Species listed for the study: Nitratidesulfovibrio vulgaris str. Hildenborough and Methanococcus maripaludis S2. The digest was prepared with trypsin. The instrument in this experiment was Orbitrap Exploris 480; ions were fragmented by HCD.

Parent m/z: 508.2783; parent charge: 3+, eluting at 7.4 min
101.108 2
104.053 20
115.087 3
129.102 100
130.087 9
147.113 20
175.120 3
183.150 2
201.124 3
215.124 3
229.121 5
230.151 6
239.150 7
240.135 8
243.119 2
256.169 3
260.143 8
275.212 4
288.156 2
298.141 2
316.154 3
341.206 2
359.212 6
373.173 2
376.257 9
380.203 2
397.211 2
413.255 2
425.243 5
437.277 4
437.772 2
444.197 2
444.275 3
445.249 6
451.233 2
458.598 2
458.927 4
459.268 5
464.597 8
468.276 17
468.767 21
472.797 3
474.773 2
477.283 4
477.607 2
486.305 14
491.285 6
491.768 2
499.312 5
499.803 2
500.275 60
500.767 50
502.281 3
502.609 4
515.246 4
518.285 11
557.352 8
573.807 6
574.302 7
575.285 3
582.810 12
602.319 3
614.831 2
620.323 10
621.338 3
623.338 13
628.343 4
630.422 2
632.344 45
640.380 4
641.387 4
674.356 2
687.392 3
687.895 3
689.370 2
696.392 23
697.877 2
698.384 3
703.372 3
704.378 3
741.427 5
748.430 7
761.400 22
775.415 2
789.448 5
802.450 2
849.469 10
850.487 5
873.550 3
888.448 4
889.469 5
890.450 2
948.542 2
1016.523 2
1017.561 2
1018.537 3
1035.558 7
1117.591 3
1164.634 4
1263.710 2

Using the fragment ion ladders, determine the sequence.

The precursor at m/z 508.2783 with charge 3+ has a neutral mass of 1521.813 Da.

Beginning at water plus a proton (19.018), read the y ions from the C-terminus:
y1 147.113: +128.095 = K
y2 275.212: +128.099 = K
y3 376.257: +101.045 = T
y4 491.285: +115.028 = D
y5 620.323: +129.038 = E
y6 748.430: +128.107 = K
y7 849.469: +101.039 = T
y8 948.542: +99.073 = V
y9 1035.558: +87.016 = S
From the end of the y ladder to the whole peptide (MH+): 487.26 = a gap that this step does not resolve

b-ion series, N-terminus onward, starting at 1.007 (a proton):
b2 260.143: +259.136 = tentatively K + M, order unknown
b3 359.212: +99.069 = V
b5 575.285: +216.073 = tentatively D + T, or E + S, order unknown
b6 674.356: +99.071 = V
b7 775.415: +101.059 = T

Across the two ladders, b 359.212 to the complement of y 1035.558: 129.06 = E

Partial sequence: [gap 259.136]VESVTKEDTKK.

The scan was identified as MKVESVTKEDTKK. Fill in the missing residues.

259.136 Da is MK, whose residues add up to 259.135.
The peptide's calculated mass is 1521.807 Da.

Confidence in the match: 99%
Fragment annotation:
y1-H2O 129.10
y11(2+) 632.34
y12(2+) 696.39
y1 147.11
imm M 104.05
y11-H2O(2+) 623.34
y10(2+) 582.81
y9(2+) 518.29
y7 849.47
y5 620.32
y1-NH3 130.09
y3 376.26
y12(3+) 464.60
b2 260.14
y10-NH3(2+) 574.30
y6 748.43
y9 1035.56
y4 491.29
y10-H2O(2+) 573.81
b3 359.21
y7(2+) 425.24
y2 275.21
precursor-NH3(3+) 502.61
precursor-H2O(3+) 502.28
y12-H2O(2+) isotope 687.90
b5 575.29
y9-NH3 1018.54
y12-H2O(2+) 687.39
y5-H2O 602.32
int KED 373.17
b6 674.36
b7 775.42
imm K 101.11
y8(2+) 474.77
y8 948.54
b3-H2O 341.21
y9-H2O 1017.56
int SVT 288.16
b2-NH3 243.12